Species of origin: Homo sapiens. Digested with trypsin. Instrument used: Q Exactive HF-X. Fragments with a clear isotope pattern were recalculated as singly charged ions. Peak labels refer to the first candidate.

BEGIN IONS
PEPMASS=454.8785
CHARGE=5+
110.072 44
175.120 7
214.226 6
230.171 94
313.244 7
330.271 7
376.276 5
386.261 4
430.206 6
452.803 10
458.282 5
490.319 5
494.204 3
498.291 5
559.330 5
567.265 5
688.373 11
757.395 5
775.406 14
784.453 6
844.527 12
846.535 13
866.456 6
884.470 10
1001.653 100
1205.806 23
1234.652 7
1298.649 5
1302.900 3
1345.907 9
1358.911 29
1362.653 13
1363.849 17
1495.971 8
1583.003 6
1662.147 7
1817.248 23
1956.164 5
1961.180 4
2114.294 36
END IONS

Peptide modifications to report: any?
Yes, the peptide is modified: a TMT 6/10/11-plex tag on the N-terminus, succinylation on K1, a TMT 6/10/11-plex tag on K6, a TMT 6/10/11-plex tag on K9 and a TMT 6/10/11-plex tag on K11.

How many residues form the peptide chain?
The peptide is 11 residues long.

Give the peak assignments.
| m/z | ion |
|---|---|
| 376.276 | y(1) +K(+229.16) |
| 490.319 | y(2) +N |
| 452.803 | y(4)^2 +GK(+229.16) |
| 1001.653 | y(5) +P |
| 1358.911 | y(6) +K(+229.16) |
| 1495.971 | y(7) +H |
| 1583.003 | y(8) +S |
| 458.282 | b(1) +(+229.16)-K(+100.02) |
| 559.330 | b(2) +T |
| 688.373 | b(3) +E |
| 775.406 | b(4) +S |
| 757.395 | b(4)-18 |
| 110.072 | imm(H) |
| 230.171 | cleaved tag |

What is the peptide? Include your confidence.
(+229.16)-K(+100.02)TESHK(+229.16)PGK(+229.16)NK(+229.16) - 90%